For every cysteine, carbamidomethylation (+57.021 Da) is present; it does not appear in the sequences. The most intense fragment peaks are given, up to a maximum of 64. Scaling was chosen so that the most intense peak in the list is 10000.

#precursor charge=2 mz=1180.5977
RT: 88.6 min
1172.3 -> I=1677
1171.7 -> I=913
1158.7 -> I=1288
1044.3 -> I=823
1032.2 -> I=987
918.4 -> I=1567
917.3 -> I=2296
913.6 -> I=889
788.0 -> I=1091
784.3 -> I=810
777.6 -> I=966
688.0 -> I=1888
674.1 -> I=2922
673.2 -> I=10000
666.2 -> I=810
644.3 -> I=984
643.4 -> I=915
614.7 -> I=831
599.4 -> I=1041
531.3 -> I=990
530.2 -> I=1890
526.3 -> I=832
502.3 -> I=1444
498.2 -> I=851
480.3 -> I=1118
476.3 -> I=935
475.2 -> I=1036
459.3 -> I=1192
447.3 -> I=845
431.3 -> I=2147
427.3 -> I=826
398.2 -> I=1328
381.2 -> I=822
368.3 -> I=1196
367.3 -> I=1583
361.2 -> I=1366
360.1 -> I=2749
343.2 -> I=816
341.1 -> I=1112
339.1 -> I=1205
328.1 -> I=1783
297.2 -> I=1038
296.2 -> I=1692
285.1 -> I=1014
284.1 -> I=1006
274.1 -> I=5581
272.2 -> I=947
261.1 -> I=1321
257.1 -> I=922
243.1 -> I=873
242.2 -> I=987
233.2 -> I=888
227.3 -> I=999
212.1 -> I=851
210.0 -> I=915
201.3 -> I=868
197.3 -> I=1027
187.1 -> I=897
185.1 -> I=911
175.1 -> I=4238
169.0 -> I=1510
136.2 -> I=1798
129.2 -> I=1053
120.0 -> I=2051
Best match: YPVVALITEWRDEDGNVEVR [very strong, 99%]
Formula: C105H162N28O34; Matched intensity: 45%; Cleavages seen: 11 of 19; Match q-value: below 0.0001
Ion assignments:
mz,ion
175.1,y1
274.1,y2
502.3,y4
673.2,y6
917.3,y8
688.0,y11++
261.1,b2
360.1,b3
459.3,b4
530.2,b5
643.4,b6
257.1,y2-NH3
431.3,a4
1171.7,parent-H2O++
674.1,y6 isotope
918.4,y8 isotope

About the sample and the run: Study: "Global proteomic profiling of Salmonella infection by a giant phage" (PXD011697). The sample was sourced from Salmonella phage SPN3US. Sample conditions: material: cells; medium: M9CA medium with glucose. The proteins underwent trypsin digestion. Measurements were performed with Orbitrap Fusion Lumos as the instrument. MS2 resolution: low (0.5 m/z tolerance).